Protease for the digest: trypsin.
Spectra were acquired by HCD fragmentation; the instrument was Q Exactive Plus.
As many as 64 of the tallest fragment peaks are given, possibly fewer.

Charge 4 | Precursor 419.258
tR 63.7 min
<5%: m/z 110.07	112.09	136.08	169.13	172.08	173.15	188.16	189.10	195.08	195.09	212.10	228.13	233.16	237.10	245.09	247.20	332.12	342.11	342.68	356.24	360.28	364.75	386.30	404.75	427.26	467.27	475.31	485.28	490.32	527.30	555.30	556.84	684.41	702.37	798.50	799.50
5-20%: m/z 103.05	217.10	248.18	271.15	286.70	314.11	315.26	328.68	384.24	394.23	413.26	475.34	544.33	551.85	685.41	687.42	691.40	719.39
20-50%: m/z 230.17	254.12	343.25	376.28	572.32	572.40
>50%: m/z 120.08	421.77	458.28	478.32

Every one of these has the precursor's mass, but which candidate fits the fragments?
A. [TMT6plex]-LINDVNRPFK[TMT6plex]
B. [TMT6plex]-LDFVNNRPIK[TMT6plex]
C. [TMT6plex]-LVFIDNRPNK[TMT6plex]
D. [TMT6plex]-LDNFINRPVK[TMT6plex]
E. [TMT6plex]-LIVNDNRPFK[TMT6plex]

D. Per candidate, the matched b and y ions number 3 for A, 4 for B, 4 for C, 12 for D and 2 for E.

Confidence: 0.99
Interpreted peaks: 112.09: imm R-NH3; 120.08: imm F; 228.13: internal IN; 230.17: whole tag; 271.15: internal NR; 286.70: y3++; 315.26: a1+; 343.25: b1+; 356.24: y4-NH3++; 364.75: y4++; 376.28: y1+; 384.24: internal INR; 413.26: y5-NH3++; 421.77: y5++; 458.28: b2+; 467.27: internal NRPV; 475.34: y2+; 478.32: y6++; 544.33: a3+; 551.85: y7++; 555.30: b3-NH3+; 572.32: b3+; 572.40: y3+; 691.40: a4+; 702.37: b4-NH3+; 719.39: b4+